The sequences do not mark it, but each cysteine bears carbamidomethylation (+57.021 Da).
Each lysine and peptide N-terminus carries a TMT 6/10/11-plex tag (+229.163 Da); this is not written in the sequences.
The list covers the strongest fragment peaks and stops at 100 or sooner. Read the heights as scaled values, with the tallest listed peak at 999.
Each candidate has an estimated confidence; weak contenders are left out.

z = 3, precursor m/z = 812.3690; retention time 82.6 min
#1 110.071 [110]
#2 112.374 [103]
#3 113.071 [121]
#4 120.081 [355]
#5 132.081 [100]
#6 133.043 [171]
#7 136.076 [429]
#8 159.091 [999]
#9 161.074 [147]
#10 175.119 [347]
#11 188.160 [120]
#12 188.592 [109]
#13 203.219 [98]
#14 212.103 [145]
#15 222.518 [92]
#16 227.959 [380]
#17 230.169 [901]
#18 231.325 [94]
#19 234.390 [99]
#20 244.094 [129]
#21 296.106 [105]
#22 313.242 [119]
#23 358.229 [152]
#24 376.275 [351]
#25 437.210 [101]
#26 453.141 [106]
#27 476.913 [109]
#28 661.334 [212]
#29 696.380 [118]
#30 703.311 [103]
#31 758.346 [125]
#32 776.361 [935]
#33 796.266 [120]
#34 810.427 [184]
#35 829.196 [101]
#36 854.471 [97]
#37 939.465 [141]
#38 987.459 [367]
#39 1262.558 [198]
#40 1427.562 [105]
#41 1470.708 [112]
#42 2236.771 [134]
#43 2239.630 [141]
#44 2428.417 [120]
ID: QSSEDPNWCYENFINFR [99%]
Modified residues: only the fixed ones
Elemental formula: C105[13C]4H152N27[15N]O34S
Theoretical neutral mass: 2434.0851 Da
Mass error: +0.0 ppm
Explained intensity: 64%
Bonds covered: 9 of 16
Observed mass: 2434.085 Da
Peak identities:
120.081 Imm-F
133.043 Imm-C(cam)
136.076 Imm-Y
159.091 Imm-W
175.119 y1
212.103 int. PN
230.169 tag ion
244.094 int. EN
358.229 b1
453.141 int. CYE
661.334 b4
696.380 y5
758.346 b5-H2O
776.361 b5
810.427 y6
939.465 y7
987.459 b7
1262.558 y9

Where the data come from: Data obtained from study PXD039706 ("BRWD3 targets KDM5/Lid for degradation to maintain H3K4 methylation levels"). Sample: Drosophila melanogaster. Sample details: material: embryos; time: 18-24 h after egg laying; extract: anti-HA immunoprecipitation; mixed conditions: BRWD3-HA IP and Oregon-R control IP, 3 replicates each. Digestion: trypsin. Mass spectrometer: Orbitrap Fusion. Fragmentation method: HCD.